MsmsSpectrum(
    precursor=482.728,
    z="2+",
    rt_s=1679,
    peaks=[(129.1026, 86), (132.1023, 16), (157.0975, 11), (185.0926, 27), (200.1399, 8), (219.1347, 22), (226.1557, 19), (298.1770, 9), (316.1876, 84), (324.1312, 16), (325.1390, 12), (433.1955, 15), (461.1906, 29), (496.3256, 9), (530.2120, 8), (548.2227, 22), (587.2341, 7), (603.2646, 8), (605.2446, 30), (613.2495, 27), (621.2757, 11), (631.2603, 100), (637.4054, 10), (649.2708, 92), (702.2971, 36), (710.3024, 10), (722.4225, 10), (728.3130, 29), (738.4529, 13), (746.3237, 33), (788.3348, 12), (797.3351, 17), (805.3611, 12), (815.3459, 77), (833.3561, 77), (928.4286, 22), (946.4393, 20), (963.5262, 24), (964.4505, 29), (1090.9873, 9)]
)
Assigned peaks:
m/z 132.10: y1
m/z 219.13: y2
m/z 316.19: y3
m/z 324.13: b3
m/z 461.19: b4
m/z 548.22: b5
m/z 649.27: b6
m/z 325.14: b6^2
m/z 746.32: b7
m/z 833.36: b8
m/z 298.18: y3-H2O
m/z 530.21: b5-H2O
m/z 631.26: b6-H2O
m/z 728.31: b7-H2O
m/z 815.35: b8-H2O
m/z 433.20: a4
m/z 621.28: a6
m/z 805.36: a8
m/z 964.45: p
m/z 157.10: internal PS-CO
m/z 185.09: internal PS
Putative peptide: GEHHSTPSL [almost certain, 99%]
Elemental formula: C40H61N13O15 | Intensity explained: 66% | Bonds covered: 6 of 8 | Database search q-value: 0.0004 | Order not shown by the fragments: G1-H3

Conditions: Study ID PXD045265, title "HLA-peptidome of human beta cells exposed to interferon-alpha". The sample analysed here came from Homo sapiens. Digestion enzyme: none used. The instrument in this experiment was Q Exactive HF.